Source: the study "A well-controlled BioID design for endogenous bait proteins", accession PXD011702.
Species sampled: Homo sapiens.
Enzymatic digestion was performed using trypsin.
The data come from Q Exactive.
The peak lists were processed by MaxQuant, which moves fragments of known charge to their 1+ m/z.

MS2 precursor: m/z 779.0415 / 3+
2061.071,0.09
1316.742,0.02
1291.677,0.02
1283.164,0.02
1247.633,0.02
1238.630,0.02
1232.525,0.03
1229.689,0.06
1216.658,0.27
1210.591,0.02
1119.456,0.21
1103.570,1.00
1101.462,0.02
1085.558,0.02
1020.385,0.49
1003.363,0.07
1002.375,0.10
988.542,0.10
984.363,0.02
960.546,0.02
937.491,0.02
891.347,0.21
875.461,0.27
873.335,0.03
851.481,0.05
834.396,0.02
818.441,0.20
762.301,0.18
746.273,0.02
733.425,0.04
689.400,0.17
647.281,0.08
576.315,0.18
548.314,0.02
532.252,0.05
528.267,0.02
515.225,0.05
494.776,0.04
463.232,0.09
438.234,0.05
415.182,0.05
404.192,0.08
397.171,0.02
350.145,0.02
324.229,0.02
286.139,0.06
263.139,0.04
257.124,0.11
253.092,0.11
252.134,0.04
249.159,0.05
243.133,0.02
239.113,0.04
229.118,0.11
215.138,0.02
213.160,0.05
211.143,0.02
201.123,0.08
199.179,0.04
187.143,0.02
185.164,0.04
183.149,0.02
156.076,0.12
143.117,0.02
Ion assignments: 156.08 [y1 +H]; 257.12 [y2 +T]; 404.19 [y3 +F]; 532.25 [y4 +Q]; 647.28 [y5 +D]; 762.30 [y6 +D]; 891.35 [y7 +E]; 1020.39 [y8 +E]; 1119.46 [y9 +V]; 1232.53 [y10 +L]; 253.09 [b2 +DH]; 350.15 [b3 +P]; 463.23 [b4 +I]; 576.32 [b5 +I]; 689.40 [b6 +L]; 818.44 [b7 +E]; 875.46 [b8 +G]; 438.23 [b8++]; 988.54 [b9 +L]; 494.78 [b9++]; 1103.57 [b10 +D]; 1216.66 [b11 +L]; 239.11 [y2-H2O]; 515.23 [y4-NH3]; 873.34 [y7-H2O]; 1002.38 [y8-H2O]; 1003.36 [y8-NH3]; 1085.56 [b10-H2O]; 548.31 [a5]; 960.55 [a9]; 183.15 [int(PI-CO)]; 185.16 [int(LV-CO)]; 201.12 [int(LD-CO)]; 211.14 [int(PI)]; 213.16 [int(LV)]; 215.14 [int(LE-CO)]; 229.12 [int(LD)]; 243.13 [int(LE)]; 286.14 [int(GLD)]; 324.23 [int(PII)]; 415.18 [int(EGLD)]
Likeliest peptide: DHPIILEGLDLVEEDDQFTH
P(correct): 99%
Mods: none; Theoretical neutral mass: 2334.1016 Da; Share of listed intensity explained: 88%; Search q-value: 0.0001; Source protein: Pre-mRNA-splicing factor CWC22 homolog (CWC22, Q9HCG8); Protein positions: 349-368; Protein's organism: Homo sapiens; Precursor neutral mass: 2334.103 Da; Specificity: one end was not made by the enzyme; Order not fixed by the main ion series: D1-H2